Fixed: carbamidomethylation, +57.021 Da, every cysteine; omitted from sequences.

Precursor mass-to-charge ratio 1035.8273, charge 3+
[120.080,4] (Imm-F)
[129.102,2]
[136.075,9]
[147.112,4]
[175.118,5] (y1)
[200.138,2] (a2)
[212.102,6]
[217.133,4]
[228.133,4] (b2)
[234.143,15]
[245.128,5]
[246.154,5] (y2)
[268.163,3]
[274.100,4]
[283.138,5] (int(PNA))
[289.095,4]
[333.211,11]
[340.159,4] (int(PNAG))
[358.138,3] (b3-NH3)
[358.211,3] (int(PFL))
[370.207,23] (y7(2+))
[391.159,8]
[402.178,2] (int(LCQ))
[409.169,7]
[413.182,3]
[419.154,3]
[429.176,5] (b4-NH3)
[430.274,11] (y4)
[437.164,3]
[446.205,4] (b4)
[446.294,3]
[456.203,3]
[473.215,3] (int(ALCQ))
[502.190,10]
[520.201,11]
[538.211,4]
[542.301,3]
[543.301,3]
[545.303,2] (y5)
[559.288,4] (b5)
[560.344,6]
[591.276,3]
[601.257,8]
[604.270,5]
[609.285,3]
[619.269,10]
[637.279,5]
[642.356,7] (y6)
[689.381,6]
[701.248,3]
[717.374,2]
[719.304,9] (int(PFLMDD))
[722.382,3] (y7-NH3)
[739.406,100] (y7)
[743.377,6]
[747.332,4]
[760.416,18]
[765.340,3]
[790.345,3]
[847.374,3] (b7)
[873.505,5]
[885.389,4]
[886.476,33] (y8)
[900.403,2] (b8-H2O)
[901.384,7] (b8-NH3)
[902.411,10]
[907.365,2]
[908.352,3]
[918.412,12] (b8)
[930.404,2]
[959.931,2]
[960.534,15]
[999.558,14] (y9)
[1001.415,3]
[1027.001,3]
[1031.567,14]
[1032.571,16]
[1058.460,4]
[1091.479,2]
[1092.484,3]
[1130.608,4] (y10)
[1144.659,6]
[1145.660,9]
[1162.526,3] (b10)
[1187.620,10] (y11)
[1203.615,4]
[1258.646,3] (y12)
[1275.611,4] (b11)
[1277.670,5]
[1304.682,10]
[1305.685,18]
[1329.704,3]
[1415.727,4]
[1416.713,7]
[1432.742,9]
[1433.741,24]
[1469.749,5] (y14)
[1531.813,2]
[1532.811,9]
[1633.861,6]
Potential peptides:
1. QVM(+15.99)ALCQAPFLMDDPNAGMLFPPDAIAR | 0.99
Formula: C136H213N35O40S4 | Calculated monoisotopic mass: 3104.4592 Da | Bond coverage: 19 of 27 | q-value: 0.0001 | Precursor neutral mass: 3104.460 Da | Order not fixed by the main ion series: Q1-V2, M3-A4, C6-Q7, P9-F10, M12-D14, P15-N16, A25-I26

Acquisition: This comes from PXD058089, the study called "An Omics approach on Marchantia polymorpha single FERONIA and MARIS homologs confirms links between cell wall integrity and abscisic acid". Origin (species): Marchantia polymorpha. Recorded for this sample: run type: fraction series; material: thallus with rhizoids; pooled conditions: Tak-1, Tak-2, Mpfer-1, Mpmri-1; extract: strong cation exchange fractionation; fraction: SCX fraction 7. The peptides result from digestion with trypsin. The peptide ions were fragmented by HCD; the mass spectrometer was Q Exactive Plus.